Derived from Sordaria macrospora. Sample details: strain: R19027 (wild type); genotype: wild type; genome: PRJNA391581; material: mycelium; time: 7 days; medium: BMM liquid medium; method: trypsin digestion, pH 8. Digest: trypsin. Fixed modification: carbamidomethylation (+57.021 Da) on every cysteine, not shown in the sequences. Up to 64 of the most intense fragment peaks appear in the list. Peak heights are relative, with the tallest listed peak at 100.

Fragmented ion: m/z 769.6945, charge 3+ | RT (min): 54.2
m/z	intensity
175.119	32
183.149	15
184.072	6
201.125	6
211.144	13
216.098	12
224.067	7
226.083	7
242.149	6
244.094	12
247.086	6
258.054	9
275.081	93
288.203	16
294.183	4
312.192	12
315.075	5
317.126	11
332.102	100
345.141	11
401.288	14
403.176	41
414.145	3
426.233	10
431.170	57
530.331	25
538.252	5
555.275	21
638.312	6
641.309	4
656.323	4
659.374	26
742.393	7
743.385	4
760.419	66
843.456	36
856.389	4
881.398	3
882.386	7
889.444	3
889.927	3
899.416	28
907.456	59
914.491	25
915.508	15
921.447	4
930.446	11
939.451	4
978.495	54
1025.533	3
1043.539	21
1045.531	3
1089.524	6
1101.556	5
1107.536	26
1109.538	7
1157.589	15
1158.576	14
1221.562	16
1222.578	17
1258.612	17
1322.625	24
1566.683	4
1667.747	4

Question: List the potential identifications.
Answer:
1) NCGVPLTNETNEAM[Oxidation]TEEIIR (confidence 99%)

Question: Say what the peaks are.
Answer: y1 (175.119) | y2 (288.203) | y3 (401.288) | y4 (530.331) | y5 (659.374) | y6 (760.419) | y7 (907.456) | y8 (978.495) | y9 (1107.536) | y11 (1322.625) | b2 (275.081) | b3 (332.102) | b4 (431.170) | b6 (641.309) | y7-CH4SO (843.456) | y7-H2O (889.444) | y8-CH4SO (914.491) | y9-CH4SO (1043.539) | y9-H2O (1089.524) | y16-NH3++ (930.446) | b2-NH3 (258.054) | b3-NH3 (315.075) | b4-NH3 (414.145) | a2 (247.086) | a4 (403.176) | internal PL-CO (183.149) | internal PL (211.144) | internal TN (216.098) | internal NE-H2O (226.083) | internal NE (244.094) | internal PLT-H2O (294.183) | internal PLT (312.192) | internal CGV (317.126) | internal TNE (345.141) | internal PLTN (426.233) | internal PLTNE (555.275) | internal PLTNET (656.323)

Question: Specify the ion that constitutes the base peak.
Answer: Assignment for m/z 332.102: b3, i.e. the first 3 residues (NCG), charge 1+.

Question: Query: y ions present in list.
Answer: y1, y2, y3, y4, y5, y6, y7, y8, y9 and y11.

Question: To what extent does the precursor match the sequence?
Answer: The deviation from the calculated m/z of 769.6912 is +4.2 ppm.

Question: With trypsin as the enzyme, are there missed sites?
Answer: None.